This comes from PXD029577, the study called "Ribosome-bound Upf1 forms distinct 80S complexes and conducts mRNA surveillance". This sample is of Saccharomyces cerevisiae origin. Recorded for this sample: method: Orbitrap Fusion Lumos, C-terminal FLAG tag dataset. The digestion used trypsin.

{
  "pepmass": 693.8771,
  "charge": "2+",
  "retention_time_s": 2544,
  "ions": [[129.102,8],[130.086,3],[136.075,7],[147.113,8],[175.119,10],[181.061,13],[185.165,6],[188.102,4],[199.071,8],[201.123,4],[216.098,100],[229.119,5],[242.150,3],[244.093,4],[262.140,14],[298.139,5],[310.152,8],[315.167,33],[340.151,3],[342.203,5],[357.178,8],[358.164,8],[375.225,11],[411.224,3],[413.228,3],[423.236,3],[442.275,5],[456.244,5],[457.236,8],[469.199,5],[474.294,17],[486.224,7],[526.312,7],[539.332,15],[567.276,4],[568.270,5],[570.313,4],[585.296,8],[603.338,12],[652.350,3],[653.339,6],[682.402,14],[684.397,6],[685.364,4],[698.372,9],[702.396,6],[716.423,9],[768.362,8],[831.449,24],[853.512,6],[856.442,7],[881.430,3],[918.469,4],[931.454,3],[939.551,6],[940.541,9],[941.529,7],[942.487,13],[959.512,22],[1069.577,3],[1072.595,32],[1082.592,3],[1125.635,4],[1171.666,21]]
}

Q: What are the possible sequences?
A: SQVLQDIEVLDK [99%]

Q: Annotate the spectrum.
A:
- y1, 147.113
- y2, 262.140
- y3, 375.225
- y4, 474.294
- y5, 603.338
- y6, 716.423
- y7, 831.449
- y8, 959.512
- y9, 1072.595
- y10, 1171.666
- b2, 216.098
- b3, 315.167
- b10, 1125.635
- y1-H2O, 129.102
- y1-NH3, 130.086
- y8-NH3, 942.487
- b2-NH3, 199.071
- b3-NH3, 298.139
- b4-NH3, 411.224
- a2, 188.102
- p-NH3(2+), 685.364
- int(DI-CO), 201.123
- int(DI), 229.119
- int(LQ), 242.150
- int(QD), 244.093
- int(DIE-H2O), 340.151
- int(IEV), 342.203
- int(LQD), 357.178
- int(DIE), 358.164
- int(QDIE), 486.224

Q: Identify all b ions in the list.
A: b2, b3 and b10.

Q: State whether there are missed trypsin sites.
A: There are none.

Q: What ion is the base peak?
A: m/z 216.098 is b2: the first 2 residues (SQ), charge 1+.

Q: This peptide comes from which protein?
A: MIP18 family protein YHR122W (YHR122W, P38829), residues 54 to 65.